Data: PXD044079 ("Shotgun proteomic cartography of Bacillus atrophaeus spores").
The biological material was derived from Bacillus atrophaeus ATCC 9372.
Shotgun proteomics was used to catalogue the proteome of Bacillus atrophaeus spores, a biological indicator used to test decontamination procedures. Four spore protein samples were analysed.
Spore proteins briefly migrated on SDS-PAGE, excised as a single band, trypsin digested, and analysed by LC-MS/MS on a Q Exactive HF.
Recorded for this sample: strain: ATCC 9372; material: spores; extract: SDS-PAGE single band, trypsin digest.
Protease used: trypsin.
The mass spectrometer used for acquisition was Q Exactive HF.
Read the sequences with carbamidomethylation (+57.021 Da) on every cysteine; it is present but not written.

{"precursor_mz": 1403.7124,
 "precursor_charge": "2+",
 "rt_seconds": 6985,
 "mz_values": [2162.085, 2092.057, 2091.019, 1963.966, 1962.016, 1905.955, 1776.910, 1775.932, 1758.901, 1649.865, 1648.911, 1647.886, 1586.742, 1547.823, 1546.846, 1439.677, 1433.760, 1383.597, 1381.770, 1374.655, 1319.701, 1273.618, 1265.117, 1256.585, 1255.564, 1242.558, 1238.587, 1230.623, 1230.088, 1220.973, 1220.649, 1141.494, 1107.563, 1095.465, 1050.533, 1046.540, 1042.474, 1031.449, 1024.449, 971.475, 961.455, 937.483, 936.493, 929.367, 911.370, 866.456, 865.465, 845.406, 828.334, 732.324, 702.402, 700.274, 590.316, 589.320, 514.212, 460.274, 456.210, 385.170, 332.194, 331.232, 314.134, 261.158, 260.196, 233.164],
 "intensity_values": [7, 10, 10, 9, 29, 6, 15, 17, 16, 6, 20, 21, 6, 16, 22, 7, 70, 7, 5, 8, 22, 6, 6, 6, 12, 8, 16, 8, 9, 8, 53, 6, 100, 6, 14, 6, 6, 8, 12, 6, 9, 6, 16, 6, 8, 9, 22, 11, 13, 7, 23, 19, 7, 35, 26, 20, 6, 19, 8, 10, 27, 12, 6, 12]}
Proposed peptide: IFAPTDAEGEQTINVIGNAYIEEAIK
Match confidence: 99%
Chemical formula: C125H196N30O43
Monoisotopic mass: 2805.4073 Da
Intensity explained: 70%
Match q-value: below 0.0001
From protein: DNA-directed RNA polymerase subunit beta (rpoB, A0ABM5M3Q1)
Organism: Bacillus atrophaeus
Measured neutral mass: 2805.410 Da
Interpreted peaks:
  233.16 a2+
  260.20 y2+
  261.16 b2+
  314.13 int. PTD
  331.23 y3+
  332.19 b3+
  385.17 int. APTD
  460.27 y4+
  514.21 int. PTDAE
  589.32 y5+
  702.40 y6+
  845.41 b8+
  865.47 y7+
  936.49 y8+
  1031.45 b10+
  1050.53 y9+
  1107.56 y10+
  1141.49 b11-H2O+
  1220.65 y11+
  1242.56 b12-H2O+
  1265.12 y24-NH3++
  1273.62 y24++
  1319.70 y12+
  1433.76 y13+
  1546.85 y14+
  1586.74 b15+
  1647.89 y15+
  1758.90 y16-NH3+
  1775.93 y16+
  1962.02 y18+
  2091.02 y19+
  2162.09 y20+